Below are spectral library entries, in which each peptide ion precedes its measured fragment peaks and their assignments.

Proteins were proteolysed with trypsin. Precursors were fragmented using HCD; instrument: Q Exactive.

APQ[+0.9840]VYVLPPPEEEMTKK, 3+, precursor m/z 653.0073
183.114 322 / 183.149 215 / 187.108 141 / 199.107 142 / 201.123 174 / 211.144 144 / 215.139 148 / 217.081 237 / 227.103 657 / 235.144 198 /
251.175 368 / 263.140 285 / 298.140 289 (b_3) / 325.187 145 / 326.172 505 (internal PQ[+0.9840]V) / 356.146 181 (internal PEE) / 397.209 145 (b_4) / 453.199 144 (internal PPEE) / 480.269 133 / 482.311 261 /
485.189 181 (internal PEEE) / 489.235 181 (internal PQ[+0.9840]VY) / 544.771 361 (y_9++) / 560.281 185 (b_5) / 590.292 164 / 659.343 354 (b_6) / 674.382 166 / 701.398 294 / 745.420 174 / 765.378 162 (y_6) /
772.424 229 (b_7) / 773.445 171 / 830.436 239 (y_14++) / 894.410 157 (y_7) / 916.497 171 / 942.447 229 / 991.480 640 (y_8) / 993.502 999 / 1088.525 517 (y_9) / 1185.589 290 (y_10)
Reliability: highly likely, 90%

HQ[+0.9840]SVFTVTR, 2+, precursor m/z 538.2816
187.108 61 (internal SV) / 194.093 160 / 195.088 96 / 199.072 65 / 201.124 104 (internal TV) / 221.104 234 / 221.126 55 / 222.087 56 / 231.114 59 (internal FT-H2O) / 239.114 516 (a_2) /
249.098 207 (b_2-H2O) / 249.124 84 (internal FT) / 250.081 53 (b_2-NH3) / 259.140 184 (y_2-NH3) / 266.126 52 / 267.109 632 (b_2) / 276.167 55 (y_2) / 298.141 60 / 306.120 130 / 330.181 77 /
354.142 97 (b_3) / 358.209 58 (y_3-NH3) / 417.214 90 / 448.216 144 / 476.286 78 (y_4) / 520.271 50 / 563.245 103 / 606.330 54 (y_5-NH3) / 623.353 248 (y_5) / 665.280 77 /
676.328 118 / 722.423 142 (y_6) / 765.432 79 / 791.448 65 (y_7-H2O) / 809.454 999 (y_7) / 816.461 96 / 920.484 145 (y_8-H2O) / 938.497 801 (y_8) / 945.505 76 / 946.498 136
Reliability: almost certain, 99%